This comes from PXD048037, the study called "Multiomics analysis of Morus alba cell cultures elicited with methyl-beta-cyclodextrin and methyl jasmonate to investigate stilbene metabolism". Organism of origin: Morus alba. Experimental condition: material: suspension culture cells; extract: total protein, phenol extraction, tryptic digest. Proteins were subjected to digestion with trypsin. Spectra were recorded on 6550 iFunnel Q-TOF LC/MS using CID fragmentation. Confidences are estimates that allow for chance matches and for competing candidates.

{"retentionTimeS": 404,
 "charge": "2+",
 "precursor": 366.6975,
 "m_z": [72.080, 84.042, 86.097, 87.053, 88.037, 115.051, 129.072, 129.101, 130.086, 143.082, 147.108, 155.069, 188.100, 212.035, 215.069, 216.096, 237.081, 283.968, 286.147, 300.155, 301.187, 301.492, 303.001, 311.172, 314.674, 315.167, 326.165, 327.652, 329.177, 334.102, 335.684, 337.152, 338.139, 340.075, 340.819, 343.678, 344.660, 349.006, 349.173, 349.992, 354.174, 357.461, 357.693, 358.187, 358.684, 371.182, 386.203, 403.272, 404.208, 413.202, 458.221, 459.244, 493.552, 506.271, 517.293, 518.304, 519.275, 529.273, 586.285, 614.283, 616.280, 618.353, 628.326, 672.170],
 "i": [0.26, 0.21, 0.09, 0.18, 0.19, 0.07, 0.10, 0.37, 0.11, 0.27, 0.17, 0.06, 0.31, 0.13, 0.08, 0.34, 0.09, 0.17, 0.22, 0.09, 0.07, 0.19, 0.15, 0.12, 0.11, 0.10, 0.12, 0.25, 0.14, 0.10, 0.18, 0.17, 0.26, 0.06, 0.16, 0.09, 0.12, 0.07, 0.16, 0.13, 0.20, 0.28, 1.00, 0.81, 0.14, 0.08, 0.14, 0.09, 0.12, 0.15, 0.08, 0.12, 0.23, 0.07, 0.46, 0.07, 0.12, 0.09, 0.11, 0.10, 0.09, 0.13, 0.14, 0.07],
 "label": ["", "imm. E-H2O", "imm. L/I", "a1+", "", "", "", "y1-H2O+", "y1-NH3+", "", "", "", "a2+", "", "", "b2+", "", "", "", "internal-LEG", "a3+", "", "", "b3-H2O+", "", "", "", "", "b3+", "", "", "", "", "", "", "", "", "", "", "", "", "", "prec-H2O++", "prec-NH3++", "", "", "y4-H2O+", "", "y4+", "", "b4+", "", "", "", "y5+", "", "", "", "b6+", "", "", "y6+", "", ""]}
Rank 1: NTLEGAK
Probability correct: 98%
Formula: C30H53N9O12 | Theoretical neutral mass: 731.3814 Da | Neutral mass: 731.380 Da | Residues the ladder does not order: G5-A6